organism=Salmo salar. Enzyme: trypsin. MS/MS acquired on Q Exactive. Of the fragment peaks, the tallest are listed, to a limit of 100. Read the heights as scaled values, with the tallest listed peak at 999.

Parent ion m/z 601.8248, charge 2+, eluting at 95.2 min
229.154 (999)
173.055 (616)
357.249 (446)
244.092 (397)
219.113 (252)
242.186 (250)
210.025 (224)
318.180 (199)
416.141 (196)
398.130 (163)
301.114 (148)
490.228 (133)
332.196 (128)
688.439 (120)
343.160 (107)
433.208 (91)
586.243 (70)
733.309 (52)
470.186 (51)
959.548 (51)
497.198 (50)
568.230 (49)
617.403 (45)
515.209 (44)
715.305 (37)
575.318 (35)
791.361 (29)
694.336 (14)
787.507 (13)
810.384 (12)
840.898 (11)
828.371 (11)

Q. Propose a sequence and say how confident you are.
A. DGAGDVAFIKPL
Conf.: 99%

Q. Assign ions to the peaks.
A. 229.154 = y2, 173.055 = b2, 357.249 = y3, 244.092 = b3, 219.113 = int. AF, 242.186 = int. IK, 318.180 = int. VAF, 416.141 = b5, 398.130 = b5-H2O, 301.114 = b4, 332.196 = int. AFI, 688.439 = y6, 343.160 = int. AGDV, 433.208 = int. DVAF, 586.243 = b7, 733.309 = b8, 959.548 = y9, 497.198 = b6-H2O, 568.230 = b7-H2O, 617.403 = y5, 515.209 = b6, 715.305 = b8-H2O, 787.507 = y7

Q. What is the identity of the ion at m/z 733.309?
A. m/z 733.309 is labelled b8, which refers to the first 8 residues (DGAGDVAF), charge 1+.